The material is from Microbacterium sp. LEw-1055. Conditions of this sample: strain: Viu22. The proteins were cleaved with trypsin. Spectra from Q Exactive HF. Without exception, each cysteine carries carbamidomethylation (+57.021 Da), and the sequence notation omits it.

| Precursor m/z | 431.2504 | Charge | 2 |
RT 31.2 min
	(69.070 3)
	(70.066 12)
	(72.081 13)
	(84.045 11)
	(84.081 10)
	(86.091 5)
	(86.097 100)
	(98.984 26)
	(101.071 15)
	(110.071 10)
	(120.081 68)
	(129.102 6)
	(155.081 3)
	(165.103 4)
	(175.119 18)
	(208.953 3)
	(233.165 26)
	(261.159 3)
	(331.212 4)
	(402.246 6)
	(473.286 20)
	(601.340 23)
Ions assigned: 175.119: y_1, 331.212: y_3, 402.246: y_4, 473.286: y_5, 601.340: y_6, 261.159: b_2, 233.165: a_2, 72.081: imm(V), 84.045: imm(Q-17), 86.097: imm(L/I), 101.071: imm(Q), 120.081: imm(F)
Suggested sequence: IFQAAGVR, 0.99
Bonds covered: 5 of 7
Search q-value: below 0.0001